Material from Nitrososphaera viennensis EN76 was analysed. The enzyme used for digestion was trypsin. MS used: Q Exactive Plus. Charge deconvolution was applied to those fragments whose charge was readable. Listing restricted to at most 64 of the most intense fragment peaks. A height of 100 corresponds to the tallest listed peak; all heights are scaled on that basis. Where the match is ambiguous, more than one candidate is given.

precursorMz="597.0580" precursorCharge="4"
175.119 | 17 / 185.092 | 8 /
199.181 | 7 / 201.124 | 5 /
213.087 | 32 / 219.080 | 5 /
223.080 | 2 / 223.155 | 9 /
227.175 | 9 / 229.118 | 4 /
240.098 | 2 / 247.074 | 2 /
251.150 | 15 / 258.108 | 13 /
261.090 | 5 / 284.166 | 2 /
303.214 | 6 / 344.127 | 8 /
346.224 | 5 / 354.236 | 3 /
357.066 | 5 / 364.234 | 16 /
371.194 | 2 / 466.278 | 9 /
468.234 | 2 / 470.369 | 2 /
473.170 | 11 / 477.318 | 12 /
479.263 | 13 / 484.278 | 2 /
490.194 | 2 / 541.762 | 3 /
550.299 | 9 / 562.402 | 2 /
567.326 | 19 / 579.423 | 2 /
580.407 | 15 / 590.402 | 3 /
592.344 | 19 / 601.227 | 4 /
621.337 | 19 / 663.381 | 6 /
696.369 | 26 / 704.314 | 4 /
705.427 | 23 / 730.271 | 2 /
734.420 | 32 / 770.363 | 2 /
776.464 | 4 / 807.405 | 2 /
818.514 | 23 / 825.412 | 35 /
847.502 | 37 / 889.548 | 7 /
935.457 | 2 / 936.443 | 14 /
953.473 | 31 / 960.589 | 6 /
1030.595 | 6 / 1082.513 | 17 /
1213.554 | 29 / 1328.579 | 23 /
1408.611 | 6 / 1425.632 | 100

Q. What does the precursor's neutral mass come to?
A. 2384.203 Da; that is (m/z − 1.00728) times 4.

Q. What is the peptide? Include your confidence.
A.
  AADIIHILIPDMEQEETYKR (very strong)

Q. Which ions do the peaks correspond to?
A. y11 (1425.632) | b8 (847.502) | y6 (825.412) | b7 (734.420) | int(PD) (213.087) | y7 (953.473) | y9 (1213.554) | y5 (696.369) | y10 (1328.579) | b6 (621.337) | y4 (567.326) | y8 (1082.513) | y1 (175.119) | int(IIH) (364.234) | int(IH) (251.150) | y7-NH3 (936.443) | b3 (258.108) | int(DIIH) (479.263) | int(IIHI) (477.318) | int(PDME) (473.170) | y3 (466.278) | y4-NH3 (550.299) | int(IH-CO) (223.155) | int(II) (227.175) | int(PDM) (344.127) | int(PD-CO) (185.092) | int(II-CO) (199.181) | y11-NH3 (1408.611) | b9 (960.589) | y2 (303.214) | int(DI-CO) (201.124) | int(ME) (261.090) | int(DM-CO) (219.080) | int(PDMEQ) (601.227) | int(DI) (229.118) | y11-H2O++ (704.314) | y8++ (541.762) | b5 (484.278) | int(DM) (247.074) | b4 (371.194) | y4++ (284.166) | y7-H2O (935.457) | y7-H2O++ (468.234) | y6-H2O (807.405) | b3-H2O (240.098) | int(PDMEQE) (730.271)

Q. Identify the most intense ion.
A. The ion y11 gives the peak at m/z 1425.632; it corresponds to the last 11 residues (PDMEQEETYKR), charge 1+.

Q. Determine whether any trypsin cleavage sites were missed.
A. 1; cleavage was missed after K19.

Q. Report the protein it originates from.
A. Ketol-acid reductoisomerase (NADP(+)) (ilvC, A0A060HPS6), residues 74 to 93.